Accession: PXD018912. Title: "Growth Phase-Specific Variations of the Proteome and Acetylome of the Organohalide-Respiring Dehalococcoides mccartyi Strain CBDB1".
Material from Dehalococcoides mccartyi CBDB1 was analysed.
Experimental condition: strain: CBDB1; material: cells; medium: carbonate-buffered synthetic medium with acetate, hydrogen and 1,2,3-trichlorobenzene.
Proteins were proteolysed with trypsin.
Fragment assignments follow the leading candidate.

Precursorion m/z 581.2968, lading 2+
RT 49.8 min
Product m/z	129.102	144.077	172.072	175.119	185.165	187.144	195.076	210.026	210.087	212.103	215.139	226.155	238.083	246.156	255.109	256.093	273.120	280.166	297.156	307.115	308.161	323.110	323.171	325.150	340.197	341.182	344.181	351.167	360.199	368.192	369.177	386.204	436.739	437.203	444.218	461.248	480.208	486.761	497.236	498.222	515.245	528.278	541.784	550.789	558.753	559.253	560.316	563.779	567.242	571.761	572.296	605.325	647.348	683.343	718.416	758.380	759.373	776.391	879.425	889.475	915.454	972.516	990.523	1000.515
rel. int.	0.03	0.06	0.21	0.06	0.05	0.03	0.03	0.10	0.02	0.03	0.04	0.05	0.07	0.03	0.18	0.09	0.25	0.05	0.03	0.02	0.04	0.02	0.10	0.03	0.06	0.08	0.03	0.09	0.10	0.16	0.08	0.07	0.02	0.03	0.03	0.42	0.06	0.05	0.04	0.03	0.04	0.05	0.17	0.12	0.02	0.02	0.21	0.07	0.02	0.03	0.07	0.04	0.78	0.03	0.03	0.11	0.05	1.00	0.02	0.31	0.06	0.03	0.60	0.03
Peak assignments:
- 175.119: y1 +R
- 246.156: y2 +A
- 360.199: y3 +N
- 461.248: y4 +T
- 560.316: y5 +V
- 647.348: y6 +S
- 776.391: y7 +E
- 889.475: y8 +L
- 990.523: y9 +T
- 172.072: b1 +[+43.0058]-Q
- 273.120: b2 +T
- 386.204: b3 +L
- 515.245: b4 +E
- 444.218: y4-NH3
- 758.380: y7-H2O
- 972.516: y9-H2O
- 486.761: y9-H2O++
- 255.109: b2-H2O
- 256.093: b2-NH3
- 368.192: b3-H2O
- 369.177: b3-NH3
- 497.236: b4-H2O
- 498.222: b4-NH3
- 683.343: b6-H2O
- 144.077: a1
- 572.296: p-H2O++
- 187.144: internal TL-CO
- 215.139: internal TL
- 344.181: internal TLE
ID: [+43.0058]-QTLESVTNAR
How sure: leaning
Next best: none
Observed mass: 1160.579 Da